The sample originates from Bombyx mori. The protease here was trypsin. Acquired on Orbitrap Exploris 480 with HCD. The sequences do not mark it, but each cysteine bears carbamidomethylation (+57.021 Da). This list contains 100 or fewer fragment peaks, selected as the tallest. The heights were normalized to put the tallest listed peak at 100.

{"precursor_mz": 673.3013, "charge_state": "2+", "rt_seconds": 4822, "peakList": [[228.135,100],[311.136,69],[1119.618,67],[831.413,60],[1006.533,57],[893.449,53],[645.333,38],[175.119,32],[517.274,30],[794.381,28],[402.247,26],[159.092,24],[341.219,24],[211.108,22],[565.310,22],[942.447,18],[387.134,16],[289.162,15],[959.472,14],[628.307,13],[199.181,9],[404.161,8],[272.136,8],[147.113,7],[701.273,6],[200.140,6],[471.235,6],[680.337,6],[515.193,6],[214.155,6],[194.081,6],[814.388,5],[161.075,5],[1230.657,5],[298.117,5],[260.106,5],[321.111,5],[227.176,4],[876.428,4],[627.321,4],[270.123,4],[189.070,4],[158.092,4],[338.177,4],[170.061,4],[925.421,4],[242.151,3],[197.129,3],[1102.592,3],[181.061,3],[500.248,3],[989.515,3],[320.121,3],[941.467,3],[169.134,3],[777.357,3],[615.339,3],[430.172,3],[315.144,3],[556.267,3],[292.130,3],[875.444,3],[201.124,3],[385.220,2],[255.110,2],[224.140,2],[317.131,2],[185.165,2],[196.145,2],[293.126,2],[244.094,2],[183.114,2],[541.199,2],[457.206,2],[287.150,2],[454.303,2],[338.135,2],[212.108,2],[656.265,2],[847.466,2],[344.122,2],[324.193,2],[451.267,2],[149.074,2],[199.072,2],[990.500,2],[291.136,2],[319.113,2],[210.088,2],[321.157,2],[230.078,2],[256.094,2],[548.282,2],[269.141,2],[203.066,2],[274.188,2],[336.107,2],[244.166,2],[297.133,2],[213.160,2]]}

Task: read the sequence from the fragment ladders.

Precursor m/z 673.3013 at 2+ works out to 1344.588 Da neutral mass.

Series: y; read from: C-terminus; start: water plus a proton (19.018):
y1 175.119: +156.101 = R
y2 289.162: +114.043 = N
y3 402.247: +113.085 = L/I
y4 517.274: +115.027 = D
y5 645.333: +128.059 = Q
y6 831.413: +186.080 = W
y7 959.472: +128.059 = Q
Mass difference, last y ion to MH+: 386.12 = a gap, left open

Start at 1.007 (a proton) and follow the b series from the N-terminus:
b(n) 199.072: +198.065 = a gap, left open
b(n) 256.094: +57.022 = G
b(n) 387.134: +131.040 = M
b(n) 515.193: +128.059 = Q
b(n) 701.273: +186.080 = W

These singly charged ions give only part of the sequence: {198.065}GMQWQDLNR. I and L are not distinguished.

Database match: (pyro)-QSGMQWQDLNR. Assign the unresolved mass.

198.065 = (pyro)-QS (calculated 198.064)
The whole peptide comes to 1344.588 Da, against 1344.588 measured.

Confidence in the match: confident, 99%
Labelled peaks:
m/z 175.119: y1
m/z 289.162: y2
m/z 402.247: y3
m/z 517.274: y4
m/z 645.333: y5
m/z 831.413: y6
m/z 959.472: y7
m/z 199.072: b2
m/z 256.094: b3
m/z 387.134: b4
m/z 515.193: b5
m/z 701.273: b6
m/z 158.092: y1-NH3
m/z 272.136: y2-NH3
m/z 385.220: y3-NH3
m/z 500.248: y4-NH3
m/z 627.321: y5-H2O
m/z 628.307: y5-NH3
m/z 814.388: y6-NH3
m/z 941.467: y7-H2O
m/z 942.447: y7-NH3
m/z 471.235: y7-H2O++
m/z 181.061: b2-H2O
m/z 317.131: GMQ internal
m/z 404.161: SGMQ internal
m/z 430.172: WQD internal
m/z 159.092: imm W
Probably co-isolated: VQIIVNDNLYR/2 at m/z 673.88, with b2 228.135, b3 341.219, y3 451.267, b4 454.303, y4 565.310, y5 680.337, y6 794.381, y7 893.449, y8 1006.533, y9 1119.618